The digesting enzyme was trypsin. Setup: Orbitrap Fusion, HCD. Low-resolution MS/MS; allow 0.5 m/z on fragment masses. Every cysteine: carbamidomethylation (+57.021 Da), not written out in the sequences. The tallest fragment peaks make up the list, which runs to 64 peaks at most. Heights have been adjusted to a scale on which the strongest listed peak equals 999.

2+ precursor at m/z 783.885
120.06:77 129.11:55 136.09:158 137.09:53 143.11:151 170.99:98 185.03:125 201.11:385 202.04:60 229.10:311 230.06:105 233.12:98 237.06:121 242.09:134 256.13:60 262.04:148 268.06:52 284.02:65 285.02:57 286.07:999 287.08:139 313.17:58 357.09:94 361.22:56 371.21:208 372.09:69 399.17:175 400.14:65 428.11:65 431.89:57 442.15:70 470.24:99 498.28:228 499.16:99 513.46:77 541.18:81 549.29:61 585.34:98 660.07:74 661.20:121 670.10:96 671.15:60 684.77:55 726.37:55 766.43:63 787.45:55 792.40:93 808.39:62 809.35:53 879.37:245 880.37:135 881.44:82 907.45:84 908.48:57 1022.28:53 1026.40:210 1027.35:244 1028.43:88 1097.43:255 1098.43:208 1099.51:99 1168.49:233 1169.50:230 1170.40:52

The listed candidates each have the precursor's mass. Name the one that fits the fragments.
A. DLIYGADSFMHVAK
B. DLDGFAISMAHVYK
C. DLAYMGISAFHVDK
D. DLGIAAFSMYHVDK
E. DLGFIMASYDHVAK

Option: D; peptide: DLGIAAFSMYHVDK.

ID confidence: 99%
Ion assignments:
* 120.06 = imm F
* 129.11 = y1-H2O
* 136.09 = imm Y
* 201.11 = a2
* 229.10 = b2
* 262.04 = y2
* 268.06 = b3-H2O
* 286.07 = b3
* 361.22 = y3
* 371.21 = a4
* 399.17 = b4
* 400.14 = b4 isotope
* 442.15 = a5
* 470.24 = b5
* 498.28 = y4
* 499.16 = y4 isotope
* 541.18 = b6
* 549.29 = y9++
* 661.20 = y5
* 726.37 = y13++
* 792.40 = y6
* 879.37 = y7
* 880.37 = y7 isotope
* 1026.40 = y8
* 1097.43 = y9
* 1098.43 = y9 isotope
* 1168.49 = y10